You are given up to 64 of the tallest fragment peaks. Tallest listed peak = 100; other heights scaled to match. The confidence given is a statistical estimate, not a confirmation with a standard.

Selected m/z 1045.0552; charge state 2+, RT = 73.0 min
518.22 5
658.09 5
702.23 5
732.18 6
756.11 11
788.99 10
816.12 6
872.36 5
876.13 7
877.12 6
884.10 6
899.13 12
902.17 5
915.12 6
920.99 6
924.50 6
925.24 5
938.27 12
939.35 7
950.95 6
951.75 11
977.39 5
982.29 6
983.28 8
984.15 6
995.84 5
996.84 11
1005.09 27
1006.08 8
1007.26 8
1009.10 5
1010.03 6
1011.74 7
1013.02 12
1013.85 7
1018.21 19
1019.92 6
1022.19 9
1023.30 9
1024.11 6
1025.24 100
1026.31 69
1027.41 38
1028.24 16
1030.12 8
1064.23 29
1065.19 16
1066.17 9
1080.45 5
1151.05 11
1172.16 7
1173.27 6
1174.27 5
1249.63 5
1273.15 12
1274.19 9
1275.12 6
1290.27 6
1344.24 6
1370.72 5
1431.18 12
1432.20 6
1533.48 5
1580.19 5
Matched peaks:
y4 518.22
y6 702.23
y9 1025.24
y11 1273.15
b6 658.09
b8 816.12
b10 1064.23
y9-H2O 1007.26
b9-H2O 899.13
y9 13C 1026.31
b10 13C 1065.19
y11 13C 1274.19
Potential peptides:
* IQVGIFSATM(+15.99)PPEALEITR, 55%
* IQIGVFSATM(+15.99)PPEALEITR, 5%
Precursor neutral mass: 2088.096 Da

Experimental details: Peptides were generated by digestion with trypsin. Fragmentation type: CID. Fragment m/z values are accurate only to about 0.5.